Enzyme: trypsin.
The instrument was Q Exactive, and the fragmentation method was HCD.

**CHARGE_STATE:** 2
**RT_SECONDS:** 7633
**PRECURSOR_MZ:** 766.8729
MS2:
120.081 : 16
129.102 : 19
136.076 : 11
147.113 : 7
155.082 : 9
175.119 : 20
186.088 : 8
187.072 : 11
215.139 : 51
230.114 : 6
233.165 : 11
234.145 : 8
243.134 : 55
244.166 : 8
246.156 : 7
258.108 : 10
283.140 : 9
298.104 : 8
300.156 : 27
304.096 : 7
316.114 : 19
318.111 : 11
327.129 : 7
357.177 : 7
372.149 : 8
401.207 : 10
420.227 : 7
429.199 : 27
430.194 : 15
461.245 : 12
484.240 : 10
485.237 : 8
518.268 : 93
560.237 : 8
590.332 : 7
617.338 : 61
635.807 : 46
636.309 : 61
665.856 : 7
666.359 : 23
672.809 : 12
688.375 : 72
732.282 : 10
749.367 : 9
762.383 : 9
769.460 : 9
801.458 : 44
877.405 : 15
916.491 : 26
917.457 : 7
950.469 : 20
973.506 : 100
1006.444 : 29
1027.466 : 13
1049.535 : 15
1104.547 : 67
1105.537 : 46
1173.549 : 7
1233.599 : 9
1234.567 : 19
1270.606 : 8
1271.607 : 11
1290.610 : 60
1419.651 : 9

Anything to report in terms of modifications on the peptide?
No reportable modification.

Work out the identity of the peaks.
175.119 y1 +R | 246.156 y2 +A | 461.245 y4 +SQ | 518.268 y5 +G | 617.338 y6 +V | 688.375 y7 +A | 801.458 y8 +L | 916.491 y9 +D | 973.506 y10 +G | 1104.547 y11 +M | 1233.599 y12 +E | 1290.610 y13 +G | 1419.651 y14 +E | 243.134 b2 +IE | 300.156 b3 +G | 429.199 b4 +E | 560.237 b5 +M | 732.282 b7 +GD | 215.139 a2 | 401.207 a4 | 187.072 internal-EG | 298.104 internal-EGE-H2O | 304.096 internal-MGD | 316.114 internal-EGE | 318.111 internal-GEM | 357.177 internal-GDLA

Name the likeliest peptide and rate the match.
#1 IEGEMGDLAVGSQAR (prob. 0.99)

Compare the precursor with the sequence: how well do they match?
The calculated m/z is 766.8723, so the error is +0.8 ppm.